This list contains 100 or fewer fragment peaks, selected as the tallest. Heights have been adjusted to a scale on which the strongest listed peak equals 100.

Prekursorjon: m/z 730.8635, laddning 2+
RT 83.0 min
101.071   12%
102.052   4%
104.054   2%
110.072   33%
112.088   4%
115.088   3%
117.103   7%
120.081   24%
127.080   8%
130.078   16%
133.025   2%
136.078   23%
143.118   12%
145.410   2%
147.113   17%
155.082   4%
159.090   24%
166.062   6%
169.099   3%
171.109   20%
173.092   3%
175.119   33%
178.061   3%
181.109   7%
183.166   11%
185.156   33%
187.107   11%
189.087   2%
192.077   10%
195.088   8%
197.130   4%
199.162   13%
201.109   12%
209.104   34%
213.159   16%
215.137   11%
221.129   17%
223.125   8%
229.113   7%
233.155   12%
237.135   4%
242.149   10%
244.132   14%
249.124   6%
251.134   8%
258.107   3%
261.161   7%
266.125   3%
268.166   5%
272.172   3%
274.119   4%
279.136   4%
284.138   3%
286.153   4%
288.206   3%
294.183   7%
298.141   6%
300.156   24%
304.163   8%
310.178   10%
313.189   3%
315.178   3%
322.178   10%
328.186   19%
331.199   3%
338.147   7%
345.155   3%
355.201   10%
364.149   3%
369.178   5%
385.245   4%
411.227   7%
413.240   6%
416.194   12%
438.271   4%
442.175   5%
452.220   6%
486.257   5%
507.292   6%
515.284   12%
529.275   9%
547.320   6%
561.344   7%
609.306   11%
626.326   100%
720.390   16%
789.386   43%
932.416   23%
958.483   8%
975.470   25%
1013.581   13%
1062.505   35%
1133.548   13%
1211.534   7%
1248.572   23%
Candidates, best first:
* VLDASWYPPQER, 99%
Elemental formula: C67H97N17O20
Explained intensity: 41%
Cleavages seen: 9 of 11
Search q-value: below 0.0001
Protein: Thiosulfate sulfurtransferase (TST, F1NDP5)
Species: Gallus gallus
Precursor neutral mass: 1459.712 Da
Order not fixed by the main ion series: V1-L2, P9-Q10
Annotated peaks: 101.071 imm Q | 112.088 imm R-NH3 | 136.078 imm Y | 159.090 imm W | 175.119 y1+ | 213.159 b2+ | 286.153 y2-H2O+ | 300.156 LDA internal | 304.163 y2+ | 310.178 b3-H2O+ | 328.186 b3+ | 345.155 ASW internal | 486.257 b5+ | 529.275 y4+ | 609.306 y5-NH3+ | 626.326 y5+ | 789.386 y6+ | 975.470 y7+ | 1062.505 y8+ | 1133.548 y9+ | 1248.572 y10+

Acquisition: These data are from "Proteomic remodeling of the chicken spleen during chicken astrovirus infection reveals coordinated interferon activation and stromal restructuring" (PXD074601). The material is from Gallus gallus. Conditions of this sample: strain: specific-pathogen-free White Leghorn; material: spleen; time: 4 days post-infection. Proteolysis was carried out with trypsin. Acquisition instrument: Q Exactive.